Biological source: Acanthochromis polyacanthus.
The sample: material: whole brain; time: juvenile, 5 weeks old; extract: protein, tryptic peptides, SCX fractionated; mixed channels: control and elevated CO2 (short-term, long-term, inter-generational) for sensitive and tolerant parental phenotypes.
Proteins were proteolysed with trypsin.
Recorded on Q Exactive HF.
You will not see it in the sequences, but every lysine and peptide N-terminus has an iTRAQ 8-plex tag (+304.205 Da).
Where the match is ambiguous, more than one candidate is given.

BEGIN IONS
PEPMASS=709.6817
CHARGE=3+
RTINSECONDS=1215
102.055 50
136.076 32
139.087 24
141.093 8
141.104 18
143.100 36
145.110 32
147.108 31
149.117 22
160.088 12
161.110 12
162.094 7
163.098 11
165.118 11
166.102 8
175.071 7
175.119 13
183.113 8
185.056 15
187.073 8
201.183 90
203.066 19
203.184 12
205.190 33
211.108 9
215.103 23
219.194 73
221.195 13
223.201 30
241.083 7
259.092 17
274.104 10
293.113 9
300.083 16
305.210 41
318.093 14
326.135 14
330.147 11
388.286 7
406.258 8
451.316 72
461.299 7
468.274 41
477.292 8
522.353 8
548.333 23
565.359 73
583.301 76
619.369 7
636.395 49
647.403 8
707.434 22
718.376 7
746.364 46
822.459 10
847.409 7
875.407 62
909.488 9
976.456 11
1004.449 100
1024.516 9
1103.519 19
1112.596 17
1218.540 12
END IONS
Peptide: YDYEEVDSDAANK (0.99)
Modified residues: only the fixed ones | Protein's organism: Acanthochromis polyacanthus | Stretches of unproven order: none
Fragment ions: immonium E (102.055), immonium Y (136.076), internal DS-CO (175.071), internal DS-H2O (185.056), internal DS (203.066), internal VD (215.103), internal EE-H2O (241.083), internal EE (259.092), internal SDA (274.104), internal YE (293.113), internal DSD-H2O (300.083), intact tag (305.210), internal DSD (318.093), y1 (451.316), b1 (468.274), y2-NH3 (548.333), y2 (565.359), b2 (583.301), y3-NH3 (619.369), y3 (636.395), y4 (707.434), b3 (746.364), y5 (822.459), a4 (847.409), b4 (875.407), y6 (909.488), a5 (976.456), b5 (1004.449), y7 (1024.516), b6 (1103.519), b7 (1218.540)